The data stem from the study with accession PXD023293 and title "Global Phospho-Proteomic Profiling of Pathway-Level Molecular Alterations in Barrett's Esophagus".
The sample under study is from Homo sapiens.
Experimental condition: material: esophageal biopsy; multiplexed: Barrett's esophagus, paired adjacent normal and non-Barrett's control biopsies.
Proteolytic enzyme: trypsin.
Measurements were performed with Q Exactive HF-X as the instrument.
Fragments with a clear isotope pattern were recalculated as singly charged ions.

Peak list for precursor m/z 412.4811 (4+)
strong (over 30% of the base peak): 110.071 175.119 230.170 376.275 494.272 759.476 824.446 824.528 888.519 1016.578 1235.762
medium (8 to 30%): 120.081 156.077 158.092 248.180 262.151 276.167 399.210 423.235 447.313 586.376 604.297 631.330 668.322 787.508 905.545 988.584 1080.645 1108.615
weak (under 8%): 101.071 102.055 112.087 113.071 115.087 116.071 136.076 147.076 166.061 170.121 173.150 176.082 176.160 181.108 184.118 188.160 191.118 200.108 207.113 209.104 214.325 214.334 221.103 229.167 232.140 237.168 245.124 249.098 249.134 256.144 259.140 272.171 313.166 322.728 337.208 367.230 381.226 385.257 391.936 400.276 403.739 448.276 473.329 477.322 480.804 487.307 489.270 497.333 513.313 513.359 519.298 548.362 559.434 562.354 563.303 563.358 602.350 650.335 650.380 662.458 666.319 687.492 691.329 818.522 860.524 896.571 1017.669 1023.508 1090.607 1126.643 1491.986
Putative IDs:
1. (tmt)-K(tmt)GN(deam)EQHAFTR: confident, 99%
Formula: C66[13C]8H117N19[15N]2O21 | Matched intensity: 48% | Bond coverage: 8 of 9 | Source protein: Protein flightless-1 homolog (FLII, Q13045) | Species: Homo sapiens | Measured neutral mass: 1645.895 Da | Order not shown by the fragments: K1-G2
Peak labels: 101.071: immonium Q | 102.055: immonium E | 110.071: immonium H | 112.087: immonium R-17 | 120.081: immonium F | 158.092: y1-17 | 175.119: y1 | 230.170: tag ion | 259.140: y2-17 | 276.167: y2 | 322.728: b2^2 | 423.235: y3 | 494.272: y4 | 559.434: a1 | 631.330: y5 | 759.476: b3 | 860.524: a4 | 888.519: b4 | 988.584: a5 | 1016.578: b5